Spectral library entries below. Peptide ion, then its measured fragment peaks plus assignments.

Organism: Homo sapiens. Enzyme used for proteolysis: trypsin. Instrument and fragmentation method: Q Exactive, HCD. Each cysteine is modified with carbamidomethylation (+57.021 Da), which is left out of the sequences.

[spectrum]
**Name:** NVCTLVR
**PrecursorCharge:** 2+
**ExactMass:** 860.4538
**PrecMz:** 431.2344
mass | relative abundance | annotation
101.071 | 2 | 
120.081 | 6 | 
129.102 | 8 | 
133.043 | 7 | imm C(cam)
140.860 | 2 | 
141.102 | 6 | 
169.097 | 9 | 
173.128 | 9 | 
175.119 | 9 | y1
185.164 | 15 | int LV-CO
186.123 | 72 | a2
198.487 | 2 | 
208.953 | 4 | 
210.950 | 3 | 
213.086 | 2 | 
213.160 | 6 | int LV
214.118 | 15 | b2
260.108 | 2 | int VC
260.196 | 2 | 
274.186 | 3 | y2
281.824 | 2 | 
284.170 | 2 | 
324.678 | 3 | y5(2+)
327.631 | 2 | 
365.328 | 2 | 
387.269 | 3 | y3
414.207 | 3 | 
420.731 | 2 | 
444.023 | 43 | 
444.202 | 9 | 
444.257 | 27 | 
444.549 | 2 | 
444.883 | 2 | 
445.118 | 3 | 
445.249 | 7 | 
446.018 | 7 | 
451.747 | 2 | 
471.832 | 2 | 
488.319 | 20 | y4
517.301 | 2 | 
533.291 | 2 | 
557.333 | 2 | 
564.254 | 2 | 
625.374 | 9 | 
628.326 | 2 | 
631.324 | 2 | y5-NH3
646.339 | 12 | 
648.348 | 100 | y5
650.346 | 10 | 
653.259 | 2 | 
664.328 | 11 | 
757.400 | 34 | 
759.421 | 11 | 
760.415 | 3 | 
Reliability: very strong, 98%

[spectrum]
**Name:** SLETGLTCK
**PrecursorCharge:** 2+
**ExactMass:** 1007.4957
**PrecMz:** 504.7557
mass | relative abundance | annotation
101.071 | 6 | 
102.055 | 13 | imm E
110.072 | 7 | 
120.081 | 9 | 
129.102 | 40 | y1-H2O
130.086 | 8 | y1-NH3
136.076 | 31 | 
147.113 | 19 | y1
173.128 | 100 | a2
175.119 | 10 | 
183.113 | 3 | b2-H2O
185.165 | 31 | 
187.144 | 6 | 
195.087 | 6 | 
197.128 | 13 | 
201.123 | 45 | b2
213.160 | 13 | 
218.149 | 9 | 
232.140 | 6 | 
234.145 | 6 | 
244.130 | 6 | 
249.160 | 14 | 
272.125 | 3 | 
299.061 | 6 | 
304.162 | 3 | 
307.144 | 7 | y2
331.234 | 6 | 
386.233 | 6 | 
395.236 | 3 | 
408.190 | 14 | y3
417.245 | 8 | 
430.301 | 3 | 
443.890 | 3 | 
444.227 | 8 | 
445.696 | 14 | 
446.241 | 21 | 
455.771 | 35 | 
477.582 | 3 | 
477.915 | 3 | 
488.284 | 17 | 
521.277 | 3 | y4
558.359 | 5 | 
563.295 | 9 | 
575.280 | 3 | 
576.295 | 6 | 
577.321 | 35 | 
578.307 | 20 | 
580.312 | 5 | 
595.786 | 6 | 
617.326 | 14 | 
621.332 | 3 | 
661.348 | 6 | 
668.397 | 5 | 
676.385 | 9 | 
679.343 | 29 | y6
687.399 | 7 | 
735.383 | 3 | 
739.368 | 5 | 
743.307 | 8 | 
766.445 | 3 | 
790.368 | 14 | y7-H2O
808.385 | 37 | y7
810.379 | 7 | 
814.366 | 7 | 
Reliability: very strong, 99%

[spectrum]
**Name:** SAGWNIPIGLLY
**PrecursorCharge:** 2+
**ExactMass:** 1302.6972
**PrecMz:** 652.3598
mass | relative abundance | annotation
120.081 | 13 | 
123.081 | 4 | 
129.102 | 5 | 
131.081 | 4 | a2
136.076 | 38 | imm Y
159.078 | 3 | b2
159.091 | 18 | imm W
165.055 | 38 | 
171.113 | 3 | int IG
182.067 | 5 | 
182.082 | 78 | y1
183.150 | 10 | 
199.181 | 16 | int LL-CO
227.175 | 10 | int LL
228.135 | 4 | int NI
244.108 | 4 | int GW
268.166 | 22 | int PIG
284.197 | 22 | int IGL
295.166 | 75 | y2
340.189 | 4 | 
353.256 | 26 | 
355.068 | 5 | 
358.153 | 6 | int GWN
359.029 | 3 | 
367.139 | 4 | 
374.184 | 12 | a4
381.250 | 53 | int IPIG
384.166 | 5 | b4-H2O
393.297 | 22 | 
402.178 | 3 | b4
414.212 | 3 | int WNI
429.191 | 3 | int AGWN
443.228 | 5 | 
466.338 | 17 | 
481.182 | 12 | 
494.335 | 51 | int PIGLL
498.211 | 6 | b5-H2O
499.196 | 12 | b5-NH3
516.220 | 16 | b5
584.283 | 16 | 
594.267 | 13 | 
601.307 | 16 | a6
611.299 | 25 | b6-H2O
612.279 | 28 | b6-NH3
629.304 | 61 | b6
657.395 | 4 | 
675.291 | 4 | 
675.408 | 100 | y6
677.406 | 11 | 
697.365 | 5 | 
698.366 | 5 | 
788.490 | 6 | y7
811.451 | 4 | 
848.455 | 4 | 
851.471 | 4 | 
878.456 | 5 | b9-H2O
879.438 | 13 | b9-NH3
896.462 | 38 | b9
981.559 | 5 | a10
991.528 | 10 | b10-H2O
992.518 | 14 | b10-NH3
1009.550 | 52 | b10
1122.613 | 4 | 
1123.625 | 4 | 
Reliability: very strong, 99%